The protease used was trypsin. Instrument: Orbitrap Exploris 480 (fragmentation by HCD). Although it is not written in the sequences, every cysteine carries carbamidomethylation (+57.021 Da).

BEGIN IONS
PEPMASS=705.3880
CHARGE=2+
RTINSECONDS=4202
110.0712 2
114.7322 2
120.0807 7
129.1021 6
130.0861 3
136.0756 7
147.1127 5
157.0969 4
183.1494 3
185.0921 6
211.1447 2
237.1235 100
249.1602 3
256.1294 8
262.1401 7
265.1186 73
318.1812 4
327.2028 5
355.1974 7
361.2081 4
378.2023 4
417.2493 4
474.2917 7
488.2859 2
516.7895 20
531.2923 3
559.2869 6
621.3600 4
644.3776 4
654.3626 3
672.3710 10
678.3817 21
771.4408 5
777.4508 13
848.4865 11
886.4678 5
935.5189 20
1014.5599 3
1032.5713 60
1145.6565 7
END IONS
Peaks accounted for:
147.1127: y1 +K
262.1401: y2 +D
361.2081: y3 +V
474.2917: y4 +L
621.3600: y5 +F
678.3817: y6 +G
777.4508: y7 +V
848.4865: y8 +A
935.5189: y9 +S
1032.5713: y10 +P
516.7895: y10++
1145.6565: y11 +L
265.1186: b2 +TY
378.2023: b3 +L
129.1021: y1-H2O
130.0861: y1-NH3
1014.5599: y10-H2O
237.1235: a2
157.0969: int(VG)
183.1494: int(LP-CO)
185.0921: int(PS)
211.1447: int(LP)
256.1294: int(PSA)
318.1812: int(GFL)
355.1974: int(PSAV)
417.2493: int(VGFL)
559.2869: int(PSAVGF)
120.0807: F immonium
136.0756: Y immonium
Peptide: TYLPSAVGFLVDK
How sure: near certain, 99%
Lower-ranked matches: -
Elemental formula: C67H104N14O19; Monoisotopic mass: 1408.7602 Da; Observed mass: 1408.761 Da; Residues the ladder does not order: T1-Y2